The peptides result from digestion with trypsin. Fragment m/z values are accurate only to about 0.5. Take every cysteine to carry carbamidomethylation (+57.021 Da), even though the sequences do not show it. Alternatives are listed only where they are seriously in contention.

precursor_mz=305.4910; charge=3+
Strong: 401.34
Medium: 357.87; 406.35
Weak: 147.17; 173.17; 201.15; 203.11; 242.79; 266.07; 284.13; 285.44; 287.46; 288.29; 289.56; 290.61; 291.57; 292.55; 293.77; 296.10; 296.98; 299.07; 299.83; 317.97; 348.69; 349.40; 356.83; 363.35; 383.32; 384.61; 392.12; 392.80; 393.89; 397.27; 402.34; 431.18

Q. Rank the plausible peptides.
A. LSDDTVHK
Probability: 99%
Other candidates: -

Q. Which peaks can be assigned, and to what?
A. y2 (284.13); y3 (383.32); y4++ (242.79); y6++ (357.87); y7++ (401.34); b2 (201.15); b4 (431.18); a2 (173.17); prec-H2O+++ (299.83)

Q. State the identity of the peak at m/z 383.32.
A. That's y3 at m/z 383.32, in other words the last 3 residues (VHK), charge 1+.

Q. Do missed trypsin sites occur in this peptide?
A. Count: 0.

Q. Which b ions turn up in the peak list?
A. b2 and b4.